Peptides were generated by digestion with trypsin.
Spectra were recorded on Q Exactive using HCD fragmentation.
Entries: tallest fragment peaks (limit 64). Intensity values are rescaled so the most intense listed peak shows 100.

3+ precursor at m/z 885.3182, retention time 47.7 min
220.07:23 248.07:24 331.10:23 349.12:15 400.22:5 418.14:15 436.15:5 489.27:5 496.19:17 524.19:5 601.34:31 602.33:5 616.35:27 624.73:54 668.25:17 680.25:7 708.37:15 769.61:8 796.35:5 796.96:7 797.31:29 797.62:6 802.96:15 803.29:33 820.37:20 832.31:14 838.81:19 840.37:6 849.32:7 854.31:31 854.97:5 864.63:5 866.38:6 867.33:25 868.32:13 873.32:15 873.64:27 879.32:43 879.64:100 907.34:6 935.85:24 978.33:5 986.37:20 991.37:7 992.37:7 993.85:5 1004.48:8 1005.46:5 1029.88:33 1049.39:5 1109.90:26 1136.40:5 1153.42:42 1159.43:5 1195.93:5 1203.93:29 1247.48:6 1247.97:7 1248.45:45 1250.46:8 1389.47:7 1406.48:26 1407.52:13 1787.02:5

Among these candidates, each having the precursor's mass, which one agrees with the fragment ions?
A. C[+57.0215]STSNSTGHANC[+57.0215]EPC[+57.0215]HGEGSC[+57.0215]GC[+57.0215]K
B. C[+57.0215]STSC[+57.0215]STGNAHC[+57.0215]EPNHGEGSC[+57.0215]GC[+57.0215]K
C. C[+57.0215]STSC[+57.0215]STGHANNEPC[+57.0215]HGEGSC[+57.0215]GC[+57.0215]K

Answer: C

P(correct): 0.99
Fragment matches: {"a2": 220.07, "b2": 248.07, "b3-H2O": 331.10, "b3": 349.12, "b4-H2O": 418.14, "b4": 436.15, "y9 2+": 496.19, "y4": 524.19, "y11 2+": 624.73, "y6": 668.25, "y12-H2O 2+": 680.25, "y22 3+": 802.96, "y14 2+": 803.29, "b15 2+": 832.31, "y15 2+": 838.81, "y8": 854.31, "parent-H2O 3+": 879.32, "parent-NH3 3+": 879.64, "y16 2+": 907.34, "y17 2+": 935.85, "b9": 978.33, "y18 2+": 986.37, "y9": 991.37, "y9 iso1": 992.37, "b18 2+": 993.85, "y19 2+": 1029.88, "b10": 1049.39, "y20 2+": 1109.90, "y21 2+": 1153.42, "y22 2+": 1203.93, "y23 2+": 1247.48, "y11": 1248.45, "b13-NH3": 1389.47, "b13": 1406.48}